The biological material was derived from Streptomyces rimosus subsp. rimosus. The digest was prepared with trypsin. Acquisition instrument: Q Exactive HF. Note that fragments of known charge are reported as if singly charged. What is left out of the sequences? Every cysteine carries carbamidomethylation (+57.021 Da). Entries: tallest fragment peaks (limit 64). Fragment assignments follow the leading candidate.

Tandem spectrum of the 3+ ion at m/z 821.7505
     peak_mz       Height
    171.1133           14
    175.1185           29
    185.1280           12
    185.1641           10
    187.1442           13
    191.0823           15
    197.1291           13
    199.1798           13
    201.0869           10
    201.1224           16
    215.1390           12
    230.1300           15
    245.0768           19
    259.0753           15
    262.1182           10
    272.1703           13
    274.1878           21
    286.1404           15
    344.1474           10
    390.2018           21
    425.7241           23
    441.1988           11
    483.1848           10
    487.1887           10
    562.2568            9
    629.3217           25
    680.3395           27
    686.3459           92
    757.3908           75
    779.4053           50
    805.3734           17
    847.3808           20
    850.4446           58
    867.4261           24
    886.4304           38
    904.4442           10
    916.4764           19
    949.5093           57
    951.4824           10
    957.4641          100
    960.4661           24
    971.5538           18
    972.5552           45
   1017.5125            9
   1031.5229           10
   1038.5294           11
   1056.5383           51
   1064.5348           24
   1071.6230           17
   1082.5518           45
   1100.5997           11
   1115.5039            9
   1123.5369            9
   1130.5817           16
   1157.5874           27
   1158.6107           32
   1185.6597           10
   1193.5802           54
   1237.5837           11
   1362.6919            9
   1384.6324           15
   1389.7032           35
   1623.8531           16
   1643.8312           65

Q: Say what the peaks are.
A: y1 +R 175.1185, y2 +V 274.1878, y5 +PEE 629.3217, y6 +G 686.3459, y7 +A 757.3908, y8 +E 886.4304, y9 +A 957.4641, y10 +V 1056.5383, y11 +T 1157.5874, b6 680.3395, b7 +V 779.4053, b7²⁺ 390.2018, b8 +A 850.4446, b8²⁺ 425.7241, b9 +V 949.5093, b10 +D 1064.5348, b11 +E 1193.5802, y10-H2O 1038.5294, b13-H2O 1389.7032, int VA 171.1133, int LT-CO 187.1442, int LT-H2O 197.1291, int AE 201.0869, int VT 201.1224, int LT 215.1390, int DE 245.0768, int AVD 286.1404, int VDE 344.1474

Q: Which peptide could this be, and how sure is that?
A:
1. HNVTDLVAVDELTVAEAGPEEVR, very high, 99%

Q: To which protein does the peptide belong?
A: Mannosylglycerate hydrolase (mngB, A0ABY3Z5J5), residues 729 to 751.

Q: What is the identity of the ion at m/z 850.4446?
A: The peak at m/z 850.4446 is assigned to b8, which represents the first 8 residues (HNVTDLVA), charge 1+.